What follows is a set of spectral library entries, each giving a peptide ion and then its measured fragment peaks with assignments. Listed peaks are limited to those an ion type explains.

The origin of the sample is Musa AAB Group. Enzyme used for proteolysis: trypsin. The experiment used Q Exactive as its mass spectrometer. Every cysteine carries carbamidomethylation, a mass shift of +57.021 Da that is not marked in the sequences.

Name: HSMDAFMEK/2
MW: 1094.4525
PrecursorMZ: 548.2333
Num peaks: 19
102.06 13 imm E
104.05 16 imm M
110.07 100 imm H
120.08 14 imm F
129.10 35 y1-H2O
130.09 17 y1-NH3
147.11 27 y1
225.10 19 b2
258.14 11 y2-H2O
276.15 8 y2
407.20 7 y3
539.23 17 precursor-H2O++
542.20 4 b5
625.30 5 y5
671.26 4 b6-H2O
689.27 9 b6
820.30 4 b7
871.37 6 y7
958.40 10 y8
ID confidence: 0.99

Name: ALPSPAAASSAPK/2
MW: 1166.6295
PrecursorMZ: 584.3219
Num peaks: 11
86.10 40 imm L/I
130.09 6 y1-NH3
400.22 100 y9++
443.73 7 y10++
492.26 45 y11++
560.30 7 y6
631.34 13 y7
702.38 7 y8
799.43 55 y9
886.46 13 y10
983.51 21 y11
ID confidence: 0.99

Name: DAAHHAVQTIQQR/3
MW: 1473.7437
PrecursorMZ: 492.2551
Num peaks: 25
110.07 47 imm H
159.08 79 a2
175.12 35 y1
209.10 25 int. AH
266.62 13 b5++
302.13 37 b6++
303.17 21 y2
351.67 21 b7++
378.21 19 y6-H2O++
395.17 14 b4
414.21 14 y3-NH3
415.70 36 b8++
431.24 94 y3
457.21 28 b9-H2O++
486.25 13 precursor-H2O+++
540.80 12 y9++
544.32 63 y4
603.26 61 b6
644.85 13 y11++
645.37 100 y5
702.33 48 b7
756.40 26 y6-NH3
773.43 56 y6
830.39 11 b8
872.49 15 y7
ID confidence: 0.99

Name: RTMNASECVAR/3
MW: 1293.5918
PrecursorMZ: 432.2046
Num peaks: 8
102.06 62 imm E
175.12 100 y1
246.16 68 y2
503.23 48 b4
505.25 80 y4
574.27 33 b5
634.30 43 y5
643.30 14 b6-H2O
ID confidence: 0.99

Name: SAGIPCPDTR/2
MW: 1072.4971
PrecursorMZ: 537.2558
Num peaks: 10
86.10 100 imm L/I
131.08 11 a2
175.12 15 y1
216.10 63 b3
276.17 35 y2
301.19 37 a4
329.18 8 b4
373.17 20 y6++
488.24 8 y4
745.33 86 y6
ID confidence: 0.99

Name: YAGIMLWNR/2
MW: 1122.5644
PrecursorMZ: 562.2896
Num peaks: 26
86.10 27 imm L/I
104.05 6 imm M
136.08 100 imm Y
143.12 16 int. GI-CO
159.09 5 imm W
171.11 2 int. GI
175.12 10 y1
207.11 63 a2
217.14 3 int. IM-CO
235.11 36 b2
242.15 3 int. AGI
245.13 3 int. IM
272.13 4 y2-NH3
289.16 5 y2
292.13 33 b3
302.15 3 int. GIM
360.19 2 y5++
377.22 13 a4
405.21 2 b4
475.24 16 y3
571.30 3 y4-NH3
588.32 17 y4
719.36 40 y5
832.45 4 y6
889.47 37 y7
960.51 11 y8
ID confidence: 0.99